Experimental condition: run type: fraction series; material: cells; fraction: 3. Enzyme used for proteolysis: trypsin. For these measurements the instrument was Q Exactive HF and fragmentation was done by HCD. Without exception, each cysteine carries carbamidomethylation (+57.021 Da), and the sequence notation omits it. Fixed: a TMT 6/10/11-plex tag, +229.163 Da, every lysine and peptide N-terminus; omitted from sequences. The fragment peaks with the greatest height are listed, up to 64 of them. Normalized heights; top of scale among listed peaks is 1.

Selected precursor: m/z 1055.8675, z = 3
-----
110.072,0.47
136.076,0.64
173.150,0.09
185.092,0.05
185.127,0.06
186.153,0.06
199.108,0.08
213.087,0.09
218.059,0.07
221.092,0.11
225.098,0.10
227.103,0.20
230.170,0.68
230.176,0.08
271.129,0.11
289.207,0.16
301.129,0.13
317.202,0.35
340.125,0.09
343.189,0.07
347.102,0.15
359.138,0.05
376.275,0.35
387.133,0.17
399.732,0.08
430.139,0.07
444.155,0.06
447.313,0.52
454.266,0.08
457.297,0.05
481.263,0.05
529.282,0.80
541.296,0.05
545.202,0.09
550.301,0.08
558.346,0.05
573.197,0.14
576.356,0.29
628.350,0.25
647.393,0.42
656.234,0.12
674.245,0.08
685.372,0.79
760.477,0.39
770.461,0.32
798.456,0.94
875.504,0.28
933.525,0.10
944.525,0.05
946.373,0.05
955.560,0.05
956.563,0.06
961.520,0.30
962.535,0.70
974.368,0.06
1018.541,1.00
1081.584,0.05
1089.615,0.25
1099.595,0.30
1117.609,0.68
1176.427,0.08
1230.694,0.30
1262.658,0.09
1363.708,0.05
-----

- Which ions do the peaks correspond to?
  {"y1 +K": 376.28, "y2 +A": 447.31, "y3 +E": 576.36, "y4 +A": 647.39, "y5 +L": 760.48, "y6 +D": 875.50, "y7 +S": 962.54, "y8 +H": 1099.60, "y8++": 550.30, "y9 +Y": 1262.66, "y10 +T": 1363.71, "b1 +S": 317.20, "b3 +PD": 529.28, "b4 +V": 628.35, "b5 +G": 685.37, "b6 +L": 798.46, "b7 +Y": 961.52, "b8 +G": 1018.54, "b9 +V": 1117.61, "b10 +I": 1230.69, "y3-H2O": 558.35, "y7-H2O": 944.53, "y8-H2O": 1081.58, "y8-H2O++": 541.30, "a1": 289.21, "a6": 770.46, "a7": 933.53, "a9": 1089.62, "internal PD-CO": 185.09, "internal LA": 185.13, "internal PE-CO": 199.11, "internal PD": 213.09, "internal CG": 218.06, "internal YG": 221.09, "internal HS": 225.10, "internal PE": 227.10, "internal YH": 301.13, "internal HSD": 340.13, "internal ECG": 347.10, "internal PEC": 387.13, "internal PECG": 444.16, "internal PECGE": 573.20, "internal PECGET": 674.25, "immonium H": 110.07, "immonium Y": 136.08, "tag ion": 230.17}

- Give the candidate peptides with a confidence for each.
    SPDVGLYGVIPECGETYHSDLAEAK, probability 99%